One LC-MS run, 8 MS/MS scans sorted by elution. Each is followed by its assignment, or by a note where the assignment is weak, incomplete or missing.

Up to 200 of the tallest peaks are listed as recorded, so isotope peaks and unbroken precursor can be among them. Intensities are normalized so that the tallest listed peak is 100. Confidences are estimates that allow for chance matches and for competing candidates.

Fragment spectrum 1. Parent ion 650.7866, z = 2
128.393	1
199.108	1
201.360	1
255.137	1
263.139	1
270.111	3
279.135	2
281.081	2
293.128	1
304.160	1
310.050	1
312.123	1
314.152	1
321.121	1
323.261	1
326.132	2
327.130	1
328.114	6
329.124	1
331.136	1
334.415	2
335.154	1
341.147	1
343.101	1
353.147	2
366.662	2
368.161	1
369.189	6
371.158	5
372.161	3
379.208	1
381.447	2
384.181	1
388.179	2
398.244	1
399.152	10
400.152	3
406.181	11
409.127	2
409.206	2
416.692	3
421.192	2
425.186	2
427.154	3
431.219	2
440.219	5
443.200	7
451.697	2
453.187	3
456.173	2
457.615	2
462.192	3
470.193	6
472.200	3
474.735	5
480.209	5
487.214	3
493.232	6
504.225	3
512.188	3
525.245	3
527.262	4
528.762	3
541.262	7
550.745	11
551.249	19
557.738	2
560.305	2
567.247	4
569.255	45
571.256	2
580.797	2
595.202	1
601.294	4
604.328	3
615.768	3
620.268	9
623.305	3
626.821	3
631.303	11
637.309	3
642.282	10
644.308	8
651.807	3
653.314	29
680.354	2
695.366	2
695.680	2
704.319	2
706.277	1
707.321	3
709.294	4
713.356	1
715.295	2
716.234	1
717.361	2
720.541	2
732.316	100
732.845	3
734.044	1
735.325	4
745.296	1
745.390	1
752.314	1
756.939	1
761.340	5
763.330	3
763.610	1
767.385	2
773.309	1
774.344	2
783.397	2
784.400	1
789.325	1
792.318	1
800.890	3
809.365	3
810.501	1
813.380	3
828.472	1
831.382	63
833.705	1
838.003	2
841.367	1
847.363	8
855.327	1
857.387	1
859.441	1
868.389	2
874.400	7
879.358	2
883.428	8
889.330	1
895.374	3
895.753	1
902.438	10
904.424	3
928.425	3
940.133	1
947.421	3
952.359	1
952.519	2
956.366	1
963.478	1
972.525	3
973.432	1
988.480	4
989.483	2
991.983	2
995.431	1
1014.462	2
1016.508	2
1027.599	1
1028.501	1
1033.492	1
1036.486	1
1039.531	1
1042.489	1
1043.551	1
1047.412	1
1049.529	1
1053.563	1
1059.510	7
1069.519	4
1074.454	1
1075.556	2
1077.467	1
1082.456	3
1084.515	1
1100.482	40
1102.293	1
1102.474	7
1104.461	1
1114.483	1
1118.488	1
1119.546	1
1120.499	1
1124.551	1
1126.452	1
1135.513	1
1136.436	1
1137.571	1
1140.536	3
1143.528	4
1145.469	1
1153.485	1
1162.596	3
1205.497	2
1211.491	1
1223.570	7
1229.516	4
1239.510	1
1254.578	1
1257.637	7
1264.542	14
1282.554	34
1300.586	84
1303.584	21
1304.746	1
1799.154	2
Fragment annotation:
mz,ion
406.181,y3
366.662,y5++
831.382,y6
493.232,y8++
1100.482,y9
550.745,y9++
1229.516,y10
399.152,b4
470.193,b5
569.255,b6
732.316,b7
895.374,b8
1126.452,b10
388.179,y3-H2O
715.295,y5-NH3
443.200,y7-NH3++
1082.456,y9-H2O
1211.491,y10-H2O
551.249,b6-H2O
371.158,a4
541.262,a6
642.282,parent-NH3++
263.139,int. VY
328.114,int. EDT(-18.01)
400.152,b4 M+1
Possible sequences:
  AEDT(-18.01)AVYYC(+57.02)AR (0.70)
  AED(-18.01)TAVYYC(+57.02)AR (0.15)

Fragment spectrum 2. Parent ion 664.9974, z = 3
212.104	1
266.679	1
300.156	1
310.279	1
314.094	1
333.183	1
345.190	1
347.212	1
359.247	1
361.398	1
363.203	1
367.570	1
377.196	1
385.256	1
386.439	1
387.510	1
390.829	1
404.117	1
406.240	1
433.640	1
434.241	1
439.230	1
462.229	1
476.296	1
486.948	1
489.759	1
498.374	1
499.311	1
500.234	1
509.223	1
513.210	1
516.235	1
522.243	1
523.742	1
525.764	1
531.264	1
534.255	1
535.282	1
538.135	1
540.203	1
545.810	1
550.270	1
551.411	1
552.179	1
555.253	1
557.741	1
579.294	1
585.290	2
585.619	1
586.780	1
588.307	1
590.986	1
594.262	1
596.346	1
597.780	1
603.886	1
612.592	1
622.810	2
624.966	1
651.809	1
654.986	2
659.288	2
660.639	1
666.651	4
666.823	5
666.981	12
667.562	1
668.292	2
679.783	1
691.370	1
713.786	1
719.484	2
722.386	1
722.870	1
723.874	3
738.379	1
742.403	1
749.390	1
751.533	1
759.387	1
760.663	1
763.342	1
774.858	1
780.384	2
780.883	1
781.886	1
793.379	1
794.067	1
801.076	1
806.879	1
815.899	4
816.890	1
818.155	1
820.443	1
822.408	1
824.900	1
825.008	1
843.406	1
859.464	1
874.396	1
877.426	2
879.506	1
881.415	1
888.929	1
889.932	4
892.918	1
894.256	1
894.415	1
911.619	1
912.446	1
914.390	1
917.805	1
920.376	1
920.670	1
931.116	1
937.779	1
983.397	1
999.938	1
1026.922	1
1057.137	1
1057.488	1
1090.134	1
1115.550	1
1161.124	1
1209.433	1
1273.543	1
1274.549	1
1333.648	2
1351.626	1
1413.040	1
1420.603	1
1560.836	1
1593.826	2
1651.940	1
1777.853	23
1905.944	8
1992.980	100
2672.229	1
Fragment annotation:
mz,ion
359.247,y3
588.307,y5
1115.550,y10
622.810,y11++
722.870,y13++
780.384,y14++
815.899,y15++
1777.853,y16
1905.944,y17
363.203,b3
434.241,b4
749.390,b7
806.879,y15-H2O++
345.190,b3-H2O
531.264,b5-H2O
300.156,int. ADL
347.212,int. KFA
780.883,y14++ M+1
Possible sequences:
  SKFADLSEAANRN(+0.98)NDALR (0.30)
  SKFADLSEAAN(+0.98)RNNDALR (0.30)
  SKFADLSEAANRNN(+0.98)DALR (0.25)

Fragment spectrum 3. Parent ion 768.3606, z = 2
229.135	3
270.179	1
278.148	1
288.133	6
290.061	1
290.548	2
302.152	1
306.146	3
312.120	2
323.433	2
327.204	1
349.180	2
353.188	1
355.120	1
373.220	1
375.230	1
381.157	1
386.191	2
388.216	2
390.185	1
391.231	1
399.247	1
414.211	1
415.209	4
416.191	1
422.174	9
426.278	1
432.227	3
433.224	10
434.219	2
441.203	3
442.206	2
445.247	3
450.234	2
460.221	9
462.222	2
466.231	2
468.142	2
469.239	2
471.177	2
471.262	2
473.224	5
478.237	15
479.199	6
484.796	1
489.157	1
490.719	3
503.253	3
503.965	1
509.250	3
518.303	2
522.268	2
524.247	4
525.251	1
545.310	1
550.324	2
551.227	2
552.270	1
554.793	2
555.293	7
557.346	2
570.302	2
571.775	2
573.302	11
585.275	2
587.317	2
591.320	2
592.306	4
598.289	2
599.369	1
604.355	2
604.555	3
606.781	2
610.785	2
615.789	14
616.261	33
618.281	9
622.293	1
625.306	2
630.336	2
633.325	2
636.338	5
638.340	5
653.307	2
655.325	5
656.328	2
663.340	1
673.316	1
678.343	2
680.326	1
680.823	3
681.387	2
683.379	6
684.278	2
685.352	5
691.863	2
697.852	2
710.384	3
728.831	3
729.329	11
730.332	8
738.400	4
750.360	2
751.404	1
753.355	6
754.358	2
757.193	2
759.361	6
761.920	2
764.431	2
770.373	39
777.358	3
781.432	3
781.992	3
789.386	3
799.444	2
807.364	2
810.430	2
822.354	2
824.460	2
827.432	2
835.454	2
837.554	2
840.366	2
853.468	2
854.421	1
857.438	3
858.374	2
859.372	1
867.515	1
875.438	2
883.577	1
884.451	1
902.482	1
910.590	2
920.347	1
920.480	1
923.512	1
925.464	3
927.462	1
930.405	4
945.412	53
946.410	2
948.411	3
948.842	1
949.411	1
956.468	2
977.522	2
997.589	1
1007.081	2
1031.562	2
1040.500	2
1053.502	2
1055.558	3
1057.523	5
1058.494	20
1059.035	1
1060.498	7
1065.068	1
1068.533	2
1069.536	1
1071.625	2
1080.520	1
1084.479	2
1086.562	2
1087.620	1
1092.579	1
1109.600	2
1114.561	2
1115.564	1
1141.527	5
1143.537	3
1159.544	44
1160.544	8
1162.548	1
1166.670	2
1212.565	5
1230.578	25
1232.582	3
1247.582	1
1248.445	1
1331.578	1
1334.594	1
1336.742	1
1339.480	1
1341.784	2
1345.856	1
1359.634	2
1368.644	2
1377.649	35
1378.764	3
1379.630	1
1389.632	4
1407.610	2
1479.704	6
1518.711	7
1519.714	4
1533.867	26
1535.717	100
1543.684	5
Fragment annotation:
mz,ion
422.174,y3
616.261,y4
729.329,y5
858.374,y6
945.412,y7
1058.494,y8
1159.544,y9
1230.578,y10
615.789,y10++
1377.649,y11
306.146,b3
478.237,b5
591.320,b6
678.343,b7
920.480,b9
1114.561,b10
1389.632,b12
840.366,y6-H2O
1040.500,y8-H2O
1141.527,y9-H2O
1212.565,y10-H2O
606.781,y10-H2O++
1359.634,y11-H2O
680.326,y11-H2O++
680.823,y11-NH3++
288.133,b3-H2O
460.221,b5-H2O
573.302,b6-H2O
789.386,b8-H2O
902.482,b9-H2O
278.148,a3
450.234,a5
1086.562,a10
759.361,parent-H2O++
1535.717,parent
355.120,int. H(+57.02)C(+57.02)
524.247,int. SELH(+57.02)
525.251,int. SELH(+57.02) M+1
730.332,y5 M+1
859.372,y6 M+1
946.410,y7 M+1
1115.564,b10 M+1
1160.544,y9 M+1
Possible sequences:
  GTFATLSELH(+57.02)C(+57.02)DK (0.35)
  GTFATLSELHC(+57.02)D(+57.02)K (0.35)

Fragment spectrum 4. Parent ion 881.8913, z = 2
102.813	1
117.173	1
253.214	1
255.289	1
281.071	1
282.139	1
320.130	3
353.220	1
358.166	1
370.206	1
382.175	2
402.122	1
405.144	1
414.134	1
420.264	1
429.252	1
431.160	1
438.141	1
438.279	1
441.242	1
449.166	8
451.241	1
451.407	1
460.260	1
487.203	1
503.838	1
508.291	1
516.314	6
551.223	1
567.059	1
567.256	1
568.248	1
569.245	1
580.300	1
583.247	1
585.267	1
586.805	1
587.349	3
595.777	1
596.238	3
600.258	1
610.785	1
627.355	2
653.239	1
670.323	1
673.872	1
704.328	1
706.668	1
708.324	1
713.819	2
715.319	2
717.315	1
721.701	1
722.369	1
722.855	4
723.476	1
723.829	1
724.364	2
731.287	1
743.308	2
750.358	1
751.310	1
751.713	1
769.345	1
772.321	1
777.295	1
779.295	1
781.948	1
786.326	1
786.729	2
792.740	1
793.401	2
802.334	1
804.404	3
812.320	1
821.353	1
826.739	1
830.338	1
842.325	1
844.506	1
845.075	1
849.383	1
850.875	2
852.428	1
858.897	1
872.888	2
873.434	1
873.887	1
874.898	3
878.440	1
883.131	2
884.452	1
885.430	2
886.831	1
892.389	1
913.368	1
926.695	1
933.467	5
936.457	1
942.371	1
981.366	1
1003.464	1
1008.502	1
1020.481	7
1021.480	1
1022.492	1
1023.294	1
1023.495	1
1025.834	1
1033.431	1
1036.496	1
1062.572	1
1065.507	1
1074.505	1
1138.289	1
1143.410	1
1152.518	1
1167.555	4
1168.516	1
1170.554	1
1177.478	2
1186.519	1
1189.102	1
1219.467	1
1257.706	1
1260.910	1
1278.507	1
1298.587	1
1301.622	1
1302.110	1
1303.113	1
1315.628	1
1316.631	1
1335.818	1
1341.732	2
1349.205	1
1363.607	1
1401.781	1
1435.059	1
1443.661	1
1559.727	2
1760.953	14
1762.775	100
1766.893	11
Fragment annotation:
mz,ion
516.314,y5
587.349,y6
804.404,y8
1020.481,y10
1167.555,y11
1443.661,y13
320.130,b2
449.166,b3
596.238,b4
743.308,b5
830.338,b6
1003.464,y10-NH3
713.819,y13-NH3++
431.160,b3-H2O
812.320,b6-H2O
872.888,parent-H2O++
1762.775,parent
1021.480,y10 M+1
Possible sequences:
  (+57.02)-FDEFFSEGC(+57.02)APGSKK (0.65)
  FD(+57.02)EFFSEGC(+57.02)APGSKK (0.10)

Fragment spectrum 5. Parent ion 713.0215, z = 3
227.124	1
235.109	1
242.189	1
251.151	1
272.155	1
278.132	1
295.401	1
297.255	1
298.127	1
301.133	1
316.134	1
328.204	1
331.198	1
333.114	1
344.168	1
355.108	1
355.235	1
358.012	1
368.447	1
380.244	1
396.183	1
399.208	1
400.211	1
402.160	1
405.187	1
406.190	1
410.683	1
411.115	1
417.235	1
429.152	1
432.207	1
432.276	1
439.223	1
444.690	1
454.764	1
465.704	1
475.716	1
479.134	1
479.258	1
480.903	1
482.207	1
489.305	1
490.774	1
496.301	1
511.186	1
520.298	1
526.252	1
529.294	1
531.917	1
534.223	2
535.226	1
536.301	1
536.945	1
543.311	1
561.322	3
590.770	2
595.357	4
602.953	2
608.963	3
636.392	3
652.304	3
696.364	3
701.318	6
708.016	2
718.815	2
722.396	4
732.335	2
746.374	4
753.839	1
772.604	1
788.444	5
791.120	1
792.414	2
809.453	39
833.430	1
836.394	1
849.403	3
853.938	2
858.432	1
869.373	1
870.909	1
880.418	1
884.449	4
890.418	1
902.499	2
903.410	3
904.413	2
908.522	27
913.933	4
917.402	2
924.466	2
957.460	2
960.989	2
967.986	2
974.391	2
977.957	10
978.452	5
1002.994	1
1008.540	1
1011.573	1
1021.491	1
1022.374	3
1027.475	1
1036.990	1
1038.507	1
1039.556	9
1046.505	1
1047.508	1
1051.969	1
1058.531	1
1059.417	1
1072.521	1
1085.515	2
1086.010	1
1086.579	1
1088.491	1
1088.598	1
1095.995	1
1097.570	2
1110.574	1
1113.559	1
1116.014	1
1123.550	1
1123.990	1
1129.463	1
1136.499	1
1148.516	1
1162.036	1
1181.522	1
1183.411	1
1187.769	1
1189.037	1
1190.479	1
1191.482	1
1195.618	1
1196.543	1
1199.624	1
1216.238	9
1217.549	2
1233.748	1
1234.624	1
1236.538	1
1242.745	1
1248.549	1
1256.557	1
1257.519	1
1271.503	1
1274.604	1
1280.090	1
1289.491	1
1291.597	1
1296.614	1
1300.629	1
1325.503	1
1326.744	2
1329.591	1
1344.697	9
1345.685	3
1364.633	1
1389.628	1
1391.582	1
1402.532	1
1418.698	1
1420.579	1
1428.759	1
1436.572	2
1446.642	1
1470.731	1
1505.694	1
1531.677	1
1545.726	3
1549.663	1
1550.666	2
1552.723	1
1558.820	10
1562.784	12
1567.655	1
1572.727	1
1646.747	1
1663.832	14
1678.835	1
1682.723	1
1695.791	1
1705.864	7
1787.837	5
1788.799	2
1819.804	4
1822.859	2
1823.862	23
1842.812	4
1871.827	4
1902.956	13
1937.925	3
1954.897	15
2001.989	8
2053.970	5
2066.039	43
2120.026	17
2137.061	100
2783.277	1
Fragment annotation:
mz,ion
432.276,y4
561.322,y5
788.444,y7
722.396,y13++
1558.820,y14
1705.864,y15
1902.956,y17
2066.039,y18
235.109,b2
1236.538,b11
732.335,b13++
242.189,y2-H2O
543.311,y5-H2O
1446.642,b13-NH3
1788.799,b16-H2O
2137.061,parent
Possible sequences:
  AYT(-18.01)NFDAERDALNIETAIK (0.30)

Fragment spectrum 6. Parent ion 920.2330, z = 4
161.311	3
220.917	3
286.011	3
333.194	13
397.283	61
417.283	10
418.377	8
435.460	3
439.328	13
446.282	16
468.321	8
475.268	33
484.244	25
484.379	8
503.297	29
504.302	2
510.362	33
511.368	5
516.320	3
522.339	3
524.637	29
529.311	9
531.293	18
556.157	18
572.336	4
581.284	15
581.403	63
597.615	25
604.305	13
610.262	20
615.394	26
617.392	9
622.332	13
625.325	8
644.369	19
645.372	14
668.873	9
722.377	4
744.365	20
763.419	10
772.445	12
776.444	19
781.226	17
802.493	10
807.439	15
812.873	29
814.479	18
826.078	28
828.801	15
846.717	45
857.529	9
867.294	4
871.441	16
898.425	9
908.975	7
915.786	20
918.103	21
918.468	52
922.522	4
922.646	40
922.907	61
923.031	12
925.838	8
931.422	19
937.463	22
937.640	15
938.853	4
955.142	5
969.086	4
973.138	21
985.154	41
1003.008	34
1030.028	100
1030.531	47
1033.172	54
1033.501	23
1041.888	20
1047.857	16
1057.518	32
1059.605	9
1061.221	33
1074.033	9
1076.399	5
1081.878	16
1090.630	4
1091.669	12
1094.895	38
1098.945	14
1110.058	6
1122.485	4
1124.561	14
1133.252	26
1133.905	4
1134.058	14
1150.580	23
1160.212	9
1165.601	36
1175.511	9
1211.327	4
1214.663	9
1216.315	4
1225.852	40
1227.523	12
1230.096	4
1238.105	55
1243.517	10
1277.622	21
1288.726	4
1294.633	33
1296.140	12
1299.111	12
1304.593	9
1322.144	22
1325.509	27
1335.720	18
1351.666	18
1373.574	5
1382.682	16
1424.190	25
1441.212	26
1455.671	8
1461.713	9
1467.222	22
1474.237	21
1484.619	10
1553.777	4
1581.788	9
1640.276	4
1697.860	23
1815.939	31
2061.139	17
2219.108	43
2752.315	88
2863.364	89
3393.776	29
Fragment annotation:
mz,ion
937.463,y8
1030.028,y17++
2219.108,y18
1110.058,y18++
1238.105,y20++
1294.633,y21++
1033.172,y25+++
1697.860,y28++
397.283,b4
510.362,b5
581.403,b6
1090.630,b10
1467.222,y24-NH3++
439.328,int. LVLI
511.368,b5 M+1
1030.531,y17++ M+1
1033.501,y25+++ M+1
Possible sequences:
  ALVLIAFAQYLQQC(+57.02)PFEDH(+57.02)VKLVNEVTEFAK (0.15)
  ALVLIAFAQYLQQC(+57.02)PFEDHVK(+57.02)LVNEVTEFAK (0.10)
  ALVLIAFAQYLQQC(+57.02)PFE(+57.02)DHVKLVNEVTEFAK (0.05)
  ALVLIAFAQYLQQC(+57.02)PFED(+57.02)HVKLVNEVTEFAK (0.05)

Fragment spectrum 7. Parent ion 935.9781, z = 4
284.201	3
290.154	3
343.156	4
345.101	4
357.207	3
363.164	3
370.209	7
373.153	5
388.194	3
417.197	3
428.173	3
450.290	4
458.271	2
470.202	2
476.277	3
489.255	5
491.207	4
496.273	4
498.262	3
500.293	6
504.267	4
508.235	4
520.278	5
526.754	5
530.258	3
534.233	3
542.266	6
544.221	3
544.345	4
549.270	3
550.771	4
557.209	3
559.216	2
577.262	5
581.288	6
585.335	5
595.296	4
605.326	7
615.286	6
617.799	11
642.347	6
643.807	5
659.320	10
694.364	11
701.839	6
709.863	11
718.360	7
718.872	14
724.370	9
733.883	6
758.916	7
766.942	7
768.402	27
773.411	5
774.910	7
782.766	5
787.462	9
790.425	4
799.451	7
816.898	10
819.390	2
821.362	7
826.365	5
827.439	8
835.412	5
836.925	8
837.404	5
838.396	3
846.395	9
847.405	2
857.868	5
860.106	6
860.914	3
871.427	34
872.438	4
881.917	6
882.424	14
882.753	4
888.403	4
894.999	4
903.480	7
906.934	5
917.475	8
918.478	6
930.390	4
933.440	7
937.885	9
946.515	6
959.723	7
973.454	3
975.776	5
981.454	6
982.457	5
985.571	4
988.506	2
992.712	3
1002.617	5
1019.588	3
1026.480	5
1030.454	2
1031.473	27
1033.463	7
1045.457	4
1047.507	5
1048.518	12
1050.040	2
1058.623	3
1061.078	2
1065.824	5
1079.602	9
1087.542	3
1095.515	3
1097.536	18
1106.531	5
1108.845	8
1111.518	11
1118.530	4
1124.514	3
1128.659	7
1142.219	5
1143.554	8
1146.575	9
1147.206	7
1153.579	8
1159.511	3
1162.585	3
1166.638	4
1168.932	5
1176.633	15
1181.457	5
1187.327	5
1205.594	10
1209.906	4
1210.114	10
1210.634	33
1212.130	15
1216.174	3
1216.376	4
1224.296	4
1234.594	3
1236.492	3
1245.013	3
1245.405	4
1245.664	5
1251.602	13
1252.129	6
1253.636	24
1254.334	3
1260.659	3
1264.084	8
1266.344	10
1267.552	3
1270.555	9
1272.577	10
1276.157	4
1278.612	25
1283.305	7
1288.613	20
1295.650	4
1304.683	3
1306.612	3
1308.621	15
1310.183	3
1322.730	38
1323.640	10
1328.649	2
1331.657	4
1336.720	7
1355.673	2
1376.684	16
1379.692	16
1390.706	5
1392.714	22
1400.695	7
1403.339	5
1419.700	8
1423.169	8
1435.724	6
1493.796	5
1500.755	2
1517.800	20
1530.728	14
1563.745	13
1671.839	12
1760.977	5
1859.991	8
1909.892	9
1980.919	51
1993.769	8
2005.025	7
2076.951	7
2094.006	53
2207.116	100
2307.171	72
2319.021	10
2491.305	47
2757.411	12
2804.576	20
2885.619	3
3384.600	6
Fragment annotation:
mz,ion
498.262,y4
871.427,y7
1031.473,y8
1159.511,y9
1563.745,y12
846.395,y13++
881.917,y14++
1909.892,y15
1980.919,y16
2094.006,y17
1047.507,y17++
2207.116,y18
1153.579,y19++
1210.114,y20++
1245.664,y21++
819.390,b7
933.440,b8
1251.602,b10
1435.724,b12
718.360,b12++
1760.977,b15
1270.555,y10-NH3
837.404,y13-H2O++
2076.951,y17-NH3
1234.594,b10-NH3
617.799,b10-NH3++
709.863,b12-NH3++
1162.585,b20-NH3++
363.164,int. AQY
370.209,int. LQQ
872.438,y7 M+1
Possible sequences:
  FKDLGEENFK(+43.01)ALVLIAFAQYLQQC(+57.02)PFEDHVK (0.25)
  FK(+43.01)DLGEENFKALVLIAFAQYLQQC(+57.02)PFEDHVK (0.10)

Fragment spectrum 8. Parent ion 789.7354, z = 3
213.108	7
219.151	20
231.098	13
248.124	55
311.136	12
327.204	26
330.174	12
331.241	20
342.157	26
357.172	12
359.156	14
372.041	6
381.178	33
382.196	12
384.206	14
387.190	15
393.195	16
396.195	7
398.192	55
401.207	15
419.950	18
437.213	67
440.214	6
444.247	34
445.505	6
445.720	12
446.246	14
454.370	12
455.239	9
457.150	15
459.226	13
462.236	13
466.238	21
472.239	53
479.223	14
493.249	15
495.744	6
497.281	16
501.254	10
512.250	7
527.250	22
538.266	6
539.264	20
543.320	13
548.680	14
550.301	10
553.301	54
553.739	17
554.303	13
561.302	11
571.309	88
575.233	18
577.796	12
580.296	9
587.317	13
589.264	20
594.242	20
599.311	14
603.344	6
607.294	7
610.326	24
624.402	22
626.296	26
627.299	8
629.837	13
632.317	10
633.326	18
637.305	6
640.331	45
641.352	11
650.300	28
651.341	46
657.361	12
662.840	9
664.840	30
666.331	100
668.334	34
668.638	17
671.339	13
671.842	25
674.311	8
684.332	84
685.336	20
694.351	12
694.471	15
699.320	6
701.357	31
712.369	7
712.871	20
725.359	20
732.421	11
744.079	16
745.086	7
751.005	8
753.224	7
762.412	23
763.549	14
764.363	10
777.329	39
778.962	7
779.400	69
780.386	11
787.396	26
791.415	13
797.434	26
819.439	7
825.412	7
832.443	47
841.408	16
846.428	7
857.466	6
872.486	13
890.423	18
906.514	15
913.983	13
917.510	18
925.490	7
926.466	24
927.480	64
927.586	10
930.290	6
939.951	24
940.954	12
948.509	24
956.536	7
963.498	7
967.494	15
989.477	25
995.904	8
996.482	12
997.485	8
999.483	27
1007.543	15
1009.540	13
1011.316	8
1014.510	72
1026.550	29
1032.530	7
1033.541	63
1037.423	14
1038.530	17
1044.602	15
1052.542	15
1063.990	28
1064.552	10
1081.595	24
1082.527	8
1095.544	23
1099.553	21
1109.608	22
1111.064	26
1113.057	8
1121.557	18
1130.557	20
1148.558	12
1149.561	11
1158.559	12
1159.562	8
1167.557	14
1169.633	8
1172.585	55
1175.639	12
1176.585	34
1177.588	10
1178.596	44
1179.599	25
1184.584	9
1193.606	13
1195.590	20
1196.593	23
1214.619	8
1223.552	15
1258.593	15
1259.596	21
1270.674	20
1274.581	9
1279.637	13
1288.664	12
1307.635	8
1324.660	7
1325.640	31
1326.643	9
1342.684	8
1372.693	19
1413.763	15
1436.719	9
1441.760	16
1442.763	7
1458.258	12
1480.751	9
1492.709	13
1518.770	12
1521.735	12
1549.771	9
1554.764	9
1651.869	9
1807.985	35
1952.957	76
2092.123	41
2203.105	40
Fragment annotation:
mz,ion
248.124,y2
684.332,y7
926.466,y9
1172.585,y11
359.156,b4
472.239,b5
571.309,b6
1032.530,b10
1195.590,b11
1342.684,b12
1441.760,b13
231.098,y2-NH3
527.250,y5-NH3
666.331,y7-H2O
779.400,y8-H2O
780.386,y8-NH3
1518.770,y14-NH3
553.301,b6-H2O
668.334,b7-NH3
927.480,b9-H2O
1014.510,b10-H2O
1178.596,b11-NH3
1324.660,b12-H2O
1325.640,b12-NH3
2203.105,b21-H2O
444.247,a5
327.204,int. LVN
462.236,int. NFLS
554.303,b6-H2O M+1
685.336,y7 M+1
1179.599,b11-NH3 M+1
1196.593,b11 M+1
1326.643,b12-NH3 M+1
1442.763,b13 M+1
Possible sequences:
  AGTELVNFLSYFVELGT(-18.01)QPATQ (0.30)

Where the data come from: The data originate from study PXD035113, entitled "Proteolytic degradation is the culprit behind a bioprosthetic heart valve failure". Organism(s): Homo sapiens. The study asks which factors drive structural valve deterioration of bioprosthetic heart valves fixed with ethylene glycol diglycidyl ether (EGDE) instead of glutaraldehyde. Proteomes of EGDE-treated bioprosthetic valves explanted because of structural valve deterioration were compared with native aortic valves excised for calcific aortic valve disease. The proteins had been digested by trypsin. Analysis was carried out on maXis.